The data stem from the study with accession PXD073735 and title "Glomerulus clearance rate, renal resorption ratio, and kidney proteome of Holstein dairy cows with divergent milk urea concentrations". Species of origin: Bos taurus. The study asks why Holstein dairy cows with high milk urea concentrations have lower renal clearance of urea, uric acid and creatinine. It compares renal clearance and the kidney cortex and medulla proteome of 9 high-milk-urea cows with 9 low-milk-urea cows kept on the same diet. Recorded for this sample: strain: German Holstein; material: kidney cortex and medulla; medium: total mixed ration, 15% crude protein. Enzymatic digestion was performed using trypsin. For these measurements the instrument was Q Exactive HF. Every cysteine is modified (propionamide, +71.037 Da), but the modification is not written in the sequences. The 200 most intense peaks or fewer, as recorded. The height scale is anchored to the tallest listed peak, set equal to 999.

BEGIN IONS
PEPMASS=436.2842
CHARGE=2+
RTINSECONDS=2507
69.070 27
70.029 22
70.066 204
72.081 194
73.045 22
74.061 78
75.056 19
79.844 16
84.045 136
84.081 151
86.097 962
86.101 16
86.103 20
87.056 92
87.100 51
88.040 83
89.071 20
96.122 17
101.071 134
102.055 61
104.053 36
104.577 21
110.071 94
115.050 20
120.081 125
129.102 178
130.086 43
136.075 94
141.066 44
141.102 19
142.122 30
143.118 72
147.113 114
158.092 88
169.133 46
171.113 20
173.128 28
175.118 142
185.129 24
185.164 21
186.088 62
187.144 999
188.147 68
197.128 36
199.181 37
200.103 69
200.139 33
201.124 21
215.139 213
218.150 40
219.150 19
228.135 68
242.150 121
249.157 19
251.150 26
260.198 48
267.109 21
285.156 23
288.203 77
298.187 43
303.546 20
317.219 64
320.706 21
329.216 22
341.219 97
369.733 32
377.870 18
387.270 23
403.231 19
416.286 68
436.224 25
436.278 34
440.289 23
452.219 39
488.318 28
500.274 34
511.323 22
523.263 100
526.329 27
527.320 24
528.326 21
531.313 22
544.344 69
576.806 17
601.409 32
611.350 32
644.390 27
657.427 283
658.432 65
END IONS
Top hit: TILQVVAK [0.99]
Monoisotopic mass: 870.5539 Da; Precursor error: -0.0 ppm; Share of listed intensity explained: 63%; Taxon: Bos taurus; Precursor neutral mass: 870.554 Da; Order not fixed by the main ion series: T1-I2
Fragment assignments:
ion	m/z
y1	147.113
y2	218.150
y3	317.219
y4	416.286
y5	544.344
y6	657.427
y6^2	329.216
b2	215.139
y1-H2O	129.102
y1-NH3	130.086
y2-H2O	200.139
y2-NH3	201.124
y5-NH3	527.320
y6-NH3^2	320.706
b2-H2O	197.128
a1	74.061
a2	187.144
internal VA-CO	143.118
internal VA	171.113
internal QV	228.135
internal LQ	242.150
internal LQV	341.219
imm. V	72.081
imm. Q-NH3	84.045
imm. K-NH3	84.081
imm. L/I	86.097
imm. Q	101.071
a2 isotope	188.147
y6 isotope	658.432